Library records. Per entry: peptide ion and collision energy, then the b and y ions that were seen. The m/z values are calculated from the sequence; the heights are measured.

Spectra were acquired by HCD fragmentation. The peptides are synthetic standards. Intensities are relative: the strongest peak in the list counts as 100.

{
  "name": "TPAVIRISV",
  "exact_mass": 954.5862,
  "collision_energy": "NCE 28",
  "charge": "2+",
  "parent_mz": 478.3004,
  "msms": [[118.086,2,"y1"],[199.108,20,"b2"],[205.118,4,"y2"],[270.145,16,"b3"],[319.703,2,"b6++"],[369.213,6,"b4"],[376.245,1,"b7++"],[419.761,5,"b8++"],[427.777,100,"y8++"],[474.303,7,"y4"],[587.388,34,"y5"],[638.398,1,"b6"],[686.456,29,"y6"],[751.482,1,"b7"],[757.493,49,"y7"],[854.546,7,"y8"]]
}

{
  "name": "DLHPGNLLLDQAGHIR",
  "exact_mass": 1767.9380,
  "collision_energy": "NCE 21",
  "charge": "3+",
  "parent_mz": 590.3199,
  "msms": [[366.177,33,"b3"],[482.283,11,"y4"],[702.391,100,"y13++"],[860.462,11,"b8"]]
}

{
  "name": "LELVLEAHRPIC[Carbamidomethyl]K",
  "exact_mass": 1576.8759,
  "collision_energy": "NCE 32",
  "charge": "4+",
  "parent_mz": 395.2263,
  "msms": [[147.113,21,"y1"],[243.134,74,"b2"],[270.818,2,"y6+++"],[294.497,2,"y7+++"],[307.143,33,"y2"],[337.194,5,"y5++"],[356.218,17,"b3"],[375.206,3,"y9+++"],[405.724,29,"y6++"],[420.228,3,"y3"],[441.242,59,"y7++"],[455.286,4,"b4"],[505.764,56,"y8++"],[517.280,21,"y4"],[562.306,100,"y9++"],[611.840,34,"y10++"],[668.382,3,"y11++"],[673.381,24,"y5"],[810.440,23,"y6"],[881.477,26,"y7"],[1010.520,18,"y8"],[1123.604,3,"y9"]]
}

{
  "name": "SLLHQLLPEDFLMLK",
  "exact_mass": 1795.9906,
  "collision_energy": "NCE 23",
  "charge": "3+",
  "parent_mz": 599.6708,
  "msms": [[147.113,2,"y1"],[201.123,2,"b2"],[260.197,1,"y2"],[346.708,12,"b6++"],[391.237,2,"y3"],[403.250,16,"b7++"],[451.266,2,"b4"],[451.777,3,"b8++"],[496.760,100,"y8++"],[504.321,1,"y4"],[553.302,3,"y9++"],[579.325,4,"b5"],[651.390,3,"y5"],[692.409,46,"b6"],[766.417,8,"y6"],[798.945,4,"y13++"],[805.493,39,"b7"],[895.459,6,"y7"],[992.512,74,"y8"]]
}

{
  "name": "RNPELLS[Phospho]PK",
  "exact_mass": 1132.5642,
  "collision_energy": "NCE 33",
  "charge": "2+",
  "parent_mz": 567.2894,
  "msms": [[147.113,17,"y1"],[244.166,100,"y2"],[249.127,3,"b4++"],[271.151,19,"b2"],[411.164,6,"y3"],[497.247,51,"b4"],[610.331,70,"b5"],[723.415,52,"b6"],[863.427,4,"y7"]]
}

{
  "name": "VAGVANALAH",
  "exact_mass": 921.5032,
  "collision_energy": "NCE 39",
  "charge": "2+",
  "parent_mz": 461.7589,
  "msms": [[156.077,100,"y1"],[171.113,64,"b2"],[227.114,72,"y2"],[228.134,64,"b3"],[327.203,2,"b4"],[340.198,21,"y3"],[411.235,14,"y4"],[525.278,12,"y5"],[596.315,25,"y6"],[695.383,1,"y7"],[752.405,8,"y8"],[823.442,4,"y9"]]
}

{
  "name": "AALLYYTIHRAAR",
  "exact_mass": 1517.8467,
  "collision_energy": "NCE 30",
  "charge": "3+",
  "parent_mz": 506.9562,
  "msms": [[143.081,8,"b2"],[175.119,5,"y1"],[246.156,1,"y2"],[256.166,18,"b3"],[305.680,1,"y5++"],[362.222,1,"y6++"],[369.250,2,"b4"],[412.746,6,"y7++"],[494.278,25,"y8++"],[575.809,100,"y9++"],[610.353,1,"y5"],[632.352,70,"y10++"],[688.893,33,"y11++"],[724.412,7,"y12++"]]
}